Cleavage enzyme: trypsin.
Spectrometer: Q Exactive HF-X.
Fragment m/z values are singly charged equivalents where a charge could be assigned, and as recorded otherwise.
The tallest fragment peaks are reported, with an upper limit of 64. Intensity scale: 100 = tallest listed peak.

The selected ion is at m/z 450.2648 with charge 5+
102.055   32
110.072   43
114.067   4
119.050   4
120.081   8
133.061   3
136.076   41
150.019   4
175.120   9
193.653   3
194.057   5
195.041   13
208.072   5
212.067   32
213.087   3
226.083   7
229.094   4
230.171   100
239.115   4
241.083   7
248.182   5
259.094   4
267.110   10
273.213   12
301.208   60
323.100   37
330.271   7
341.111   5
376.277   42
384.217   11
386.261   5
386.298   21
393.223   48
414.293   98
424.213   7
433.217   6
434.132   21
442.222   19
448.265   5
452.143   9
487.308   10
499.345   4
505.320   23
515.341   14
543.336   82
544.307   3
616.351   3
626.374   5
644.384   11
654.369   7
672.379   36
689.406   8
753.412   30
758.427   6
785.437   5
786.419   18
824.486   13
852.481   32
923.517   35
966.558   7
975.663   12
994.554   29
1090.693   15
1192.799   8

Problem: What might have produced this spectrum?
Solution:
#1 HEEK[TMT6plex]VAAYDK[TMT6plex]LEK[TMT6plex]: high

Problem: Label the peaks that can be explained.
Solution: {"E immonium": 102.055, "H immonium": 110.072, "Y immonium": 136.076, "cleaved tag": 230.171, "a2+": 239.115, "b2+": 267.110, "y1+": 376.277, "y2-H2O+": 487.308, "y2+": 505.320, "internal EEK[TMT6plex]": 616.351, "y8-H2O++": 689.406, "b4+": 753.412, "a5+": 824.486, "b5+": 852.481, "b6+": 923.517, "a7+": 966.558, "y4+": 975.663, "b7+": 994.554, "y5+": 1090.693}